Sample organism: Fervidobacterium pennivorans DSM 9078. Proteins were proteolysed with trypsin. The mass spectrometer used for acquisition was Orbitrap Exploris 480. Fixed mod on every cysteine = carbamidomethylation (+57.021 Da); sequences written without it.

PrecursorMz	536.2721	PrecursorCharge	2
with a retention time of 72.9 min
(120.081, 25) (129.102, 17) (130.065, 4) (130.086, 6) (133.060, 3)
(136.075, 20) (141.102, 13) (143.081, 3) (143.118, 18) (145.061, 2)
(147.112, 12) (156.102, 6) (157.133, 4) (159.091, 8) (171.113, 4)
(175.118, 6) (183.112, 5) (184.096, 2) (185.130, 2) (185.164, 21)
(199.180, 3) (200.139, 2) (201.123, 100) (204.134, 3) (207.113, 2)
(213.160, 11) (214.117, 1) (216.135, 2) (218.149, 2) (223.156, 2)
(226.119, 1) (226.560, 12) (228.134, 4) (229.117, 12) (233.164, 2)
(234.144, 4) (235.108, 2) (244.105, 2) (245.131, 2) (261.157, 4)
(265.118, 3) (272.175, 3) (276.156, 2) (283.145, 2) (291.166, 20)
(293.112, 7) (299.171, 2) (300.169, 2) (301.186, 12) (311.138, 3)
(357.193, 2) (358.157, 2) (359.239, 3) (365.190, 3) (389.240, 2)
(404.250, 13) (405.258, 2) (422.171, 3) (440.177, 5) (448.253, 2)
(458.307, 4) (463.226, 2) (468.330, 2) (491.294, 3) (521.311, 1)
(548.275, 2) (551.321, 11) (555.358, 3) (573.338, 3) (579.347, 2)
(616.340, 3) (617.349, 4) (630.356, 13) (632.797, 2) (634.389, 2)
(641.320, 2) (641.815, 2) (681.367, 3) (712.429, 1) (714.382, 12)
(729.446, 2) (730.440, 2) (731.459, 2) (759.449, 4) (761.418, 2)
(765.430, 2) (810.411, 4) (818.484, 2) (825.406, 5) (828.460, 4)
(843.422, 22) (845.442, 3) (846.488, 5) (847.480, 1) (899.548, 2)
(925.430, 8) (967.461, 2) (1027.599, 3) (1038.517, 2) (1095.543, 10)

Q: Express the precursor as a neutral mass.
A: That works out to 1070.530 Da: (m/z − 1.00728) × 2.

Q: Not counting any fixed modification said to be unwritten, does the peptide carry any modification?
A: The answer is no.

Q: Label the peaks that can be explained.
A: 147.112 -> y1, 234.144 -> y2, 291.166 -> y3, 404.250 -> y4, 551.321 -> y5, 714.382 -> y6, 843.422 -> y7, 229.117 -> b2, 358.157 -> b3, 925.430 -> b8, 129.102 -> y1-H2O, 130.086 -> y1-NH3, 216.135 -> y2-H2O, 825.406 -> y7-H2O, 201.123 -> a2, 143.118 -> int LG-CO, 145.061 -> int GS, 171.113 -> int LG, 233.164 -> int FL-CO, 261.157 -> int FL, 265.118 -> int EY-CO, 283.145 -> int YF-CO, 293.112 -> int EY, 311.138 -> int YF, 422.171 -> int EYF-H2O, 440.177 -> int EYF, 120.081 -> imm F, 136.075 -> imm Y

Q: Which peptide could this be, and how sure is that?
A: DIEYFLGSK
Reliability: confident, 99%

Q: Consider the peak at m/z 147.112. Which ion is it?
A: That's y1 at m/z 147.112, in other words the last residue (K), charge 1+.

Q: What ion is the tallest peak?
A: The ion observed at m/z 201.123 is a2. It represents the first 2 residues (DI), charge 1+, minus CO.